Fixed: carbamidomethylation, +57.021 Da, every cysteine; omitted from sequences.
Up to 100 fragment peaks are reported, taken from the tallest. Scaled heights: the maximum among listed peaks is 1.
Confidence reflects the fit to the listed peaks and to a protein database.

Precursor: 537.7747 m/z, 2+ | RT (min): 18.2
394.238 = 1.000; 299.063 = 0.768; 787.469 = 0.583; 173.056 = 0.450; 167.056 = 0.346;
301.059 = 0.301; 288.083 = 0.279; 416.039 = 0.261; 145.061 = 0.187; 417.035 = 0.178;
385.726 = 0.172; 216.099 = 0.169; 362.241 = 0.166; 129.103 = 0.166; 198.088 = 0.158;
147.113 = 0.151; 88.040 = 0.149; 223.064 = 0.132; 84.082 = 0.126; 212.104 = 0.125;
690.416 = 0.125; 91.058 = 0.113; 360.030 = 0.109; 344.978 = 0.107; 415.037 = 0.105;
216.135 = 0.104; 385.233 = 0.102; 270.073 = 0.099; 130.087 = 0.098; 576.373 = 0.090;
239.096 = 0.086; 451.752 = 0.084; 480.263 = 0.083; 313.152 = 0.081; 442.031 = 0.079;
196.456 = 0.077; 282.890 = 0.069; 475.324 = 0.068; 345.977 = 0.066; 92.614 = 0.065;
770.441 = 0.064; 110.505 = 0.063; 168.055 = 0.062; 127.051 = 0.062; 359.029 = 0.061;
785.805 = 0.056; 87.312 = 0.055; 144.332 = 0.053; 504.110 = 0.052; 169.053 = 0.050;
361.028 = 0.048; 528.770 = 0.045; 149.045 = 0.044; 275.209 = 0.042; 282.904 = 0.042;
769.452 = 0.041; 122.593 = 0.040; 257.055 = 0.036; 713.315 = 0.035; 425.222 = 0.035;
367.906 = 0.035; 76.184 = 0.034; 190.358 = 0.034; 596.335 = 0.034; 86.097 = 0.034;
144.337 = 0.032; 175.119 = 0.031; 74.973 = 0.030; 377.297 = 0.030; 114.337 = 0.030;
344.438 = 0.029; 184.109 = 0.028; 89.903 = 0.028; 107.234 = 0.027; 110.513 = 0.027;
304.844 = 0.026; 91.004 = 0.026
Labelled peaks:
y1 +K: 147.113
y2 +K: 275.209
y3 +S: 362.241
y4 +L: 475.324
y5 +T: 576.373
y6 +N: 690.416
y7 +P: 787.469
y7^2: 394.238
y8^2 +D: 451.752
y9^2 +G: 480.263
b2 +DG: 173.056
b3 +D: 288.083
b7: 713.315
y1-H2O: 129.103
y1-NH3: 130.087
y7-H2O: 769.452
y7-NH3: 770.441
y7-H2O^2: 385.233
y7-NH3^2: 385.726
b3-H2O: 270.073
a1: 88.040
a2: 145.061
precursor-H2O^2: 528.770
PN-CO internal: 184.109
NT-H2O internal: 198.088
PN internal: 212.104
NT internal: 216.099
SK internal: 216.135
PNT internal: 313.152
imm(K-NH3): 84.082
imm(L/I): 86.097
What it could be:
#1 DGDPNTLSKK (secure, 99%)
Modifications: none | Formula: C44H75N13O18 | Calculated monoisotopic mass: 1073.5353 Da | Precursor mass error: -0.4 ppm | Matched intensity: 56% | Cleavages seen: 9 of 9 | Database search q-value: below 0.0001 | Source protein: EF-hand domain-containing protein (A0A671W847)

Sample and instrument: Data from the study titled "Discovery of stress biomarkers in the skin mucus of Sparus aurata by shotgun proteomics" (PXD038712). The sample comes from Sparus aurata. Sample conditions: material: skin mucus; treatment: hypoxia. For digestion, trypsin was used. Spectra were acquired on Q Exactive.